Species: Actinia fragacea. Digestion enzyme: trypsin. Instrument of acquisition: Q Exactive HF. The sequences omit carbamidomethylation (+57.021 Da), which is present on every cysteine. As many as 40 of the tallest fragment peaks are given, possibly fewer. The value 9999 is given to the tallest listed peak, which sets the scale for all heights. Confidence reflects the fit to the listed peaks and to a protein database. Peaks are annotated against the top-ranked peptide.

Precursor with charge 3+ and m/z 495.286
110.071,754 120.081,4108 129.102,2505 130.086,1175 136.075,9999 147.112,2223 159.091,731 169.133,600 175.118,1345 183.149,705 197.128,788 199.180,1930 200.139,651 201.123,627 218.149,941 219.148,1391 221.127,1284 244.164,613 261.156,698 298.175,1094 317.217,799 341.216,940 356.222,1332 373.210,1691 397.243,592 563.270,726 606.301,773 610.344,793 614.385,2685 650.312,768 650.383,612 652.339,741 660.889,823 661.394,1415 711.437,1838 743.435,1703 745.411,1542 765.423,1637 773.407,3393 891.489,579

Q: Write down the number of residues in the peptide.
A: A total of 13 residues.

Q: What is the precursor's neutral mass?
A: It is 1482.836 Da, since (m/z − 1.00728) × 3 gives that value.

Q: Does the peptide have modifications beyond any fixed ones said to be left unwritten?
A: Negative.

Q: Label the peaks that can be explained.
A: 147.11 -> y1 | 218.15 -> y2 | 317.22 -> y3 | 614.39 -> y6 | 711.44 -> y7 | 356.22 -> y7(2+) | 660.89 -> y12(2+) | 563.27 -> b4 | 773.41 -> b6 | 129.10 -> y1-H2O | 130.09 -> y1-NH3 | 200.14 -> y2-H2O | 201.12 -> y2-NH3 | 745.41 -> a6 | 298.18 -> PSI internal | 397.24 -> PSIV internal | 136.08 -> imm(Y) | 159.09 -> imm(W)

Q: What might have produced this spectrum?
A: YGWRPLPPSIVAK (prob. 99%)

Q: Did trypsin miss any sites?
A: It has none.

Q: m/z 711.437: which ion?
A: The peak at m/z 711.437 belongs to y7, i.e. the last 7 residues (PPSIVAK), charge 1+.